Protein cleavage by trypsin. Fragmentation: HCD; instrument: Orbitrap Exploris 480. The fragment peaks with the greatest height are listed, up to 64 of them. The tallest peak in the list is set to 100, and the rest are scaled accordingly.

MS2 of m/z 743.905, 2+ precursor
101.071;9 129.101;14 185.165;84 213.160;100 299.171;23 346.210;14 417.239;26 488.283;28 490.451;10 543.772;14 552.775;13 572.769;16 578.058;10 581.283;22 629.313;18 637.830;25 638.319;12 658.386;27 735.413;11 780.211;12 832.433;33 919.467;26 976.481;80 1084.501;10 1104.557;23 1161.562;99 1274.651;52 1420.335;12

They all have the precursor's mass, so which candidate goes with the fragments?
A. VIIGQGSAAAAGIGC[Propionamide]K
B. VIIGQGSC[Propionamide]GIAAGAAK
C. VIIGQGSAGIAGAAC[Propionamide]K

Option B, VIIGQGSC[Propionamide]GIAAGAAK. Matched ions (b and y): 10 for A, 14 for B and 10 for C.

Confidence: very likely
Ion assignments: 346.210 -> y4+ | 417.239 -> y5+ | 488.283 -> y6+ | 658.386 -> y8+ | 832.433 -> y9+ | 919.467 -> y10+ | 976.481 -> y11+ | 1104.557 -> y12+ | 552.775 -> y12++ | 1161.562 -> y13+ | 581.283 -> y13++ | 1274.651 -> y14+ | 637.830 -> y14++ | 213.160 -> b2+ | 129.101 -> y1-H2O+ | 543.772 -> y12-H2O++ | 572.769 -> y13-NH3++ | 629.313 -> y14-NH3++ | 185.165 -> a2+ | 299.171 -> internal IGQ | 101.071 -> Q immonium